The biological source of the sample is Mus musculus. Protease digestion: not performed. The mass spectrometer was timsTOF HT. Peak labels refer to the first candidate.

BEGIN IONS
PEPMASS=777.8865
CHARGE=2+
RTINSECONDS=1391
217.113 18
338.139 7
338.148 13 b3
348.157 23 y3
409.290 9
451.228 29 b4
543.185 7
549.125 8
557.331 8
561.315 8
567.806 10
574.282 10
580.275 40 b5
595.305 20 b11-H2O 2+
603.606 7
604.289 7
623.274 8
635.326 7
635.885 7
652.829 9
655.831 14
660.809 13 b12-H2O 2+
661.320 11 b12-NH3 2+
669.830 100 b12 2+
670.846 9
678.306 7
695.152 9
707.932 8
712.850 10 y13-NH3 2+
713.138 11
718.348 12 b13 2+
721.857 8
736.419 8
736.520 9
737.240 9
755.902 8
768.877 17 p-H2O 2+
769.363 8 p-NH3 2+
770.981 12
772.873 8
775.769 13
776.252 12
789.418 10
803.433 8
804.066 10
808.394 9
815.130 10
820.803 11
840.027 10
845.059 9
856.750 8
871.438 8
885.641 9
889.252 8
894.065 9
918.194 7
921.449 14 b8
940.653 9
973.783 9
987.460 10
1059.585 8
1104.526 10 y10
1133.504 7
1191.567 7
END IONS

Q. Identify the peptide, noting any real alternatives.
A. (ac)-ASHLELNNGTKMPT
Conf.: 99%

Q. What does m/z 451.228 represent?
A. That peak, m/z 451.228, is b4: the first 4 residues (ASHL), charge 1+.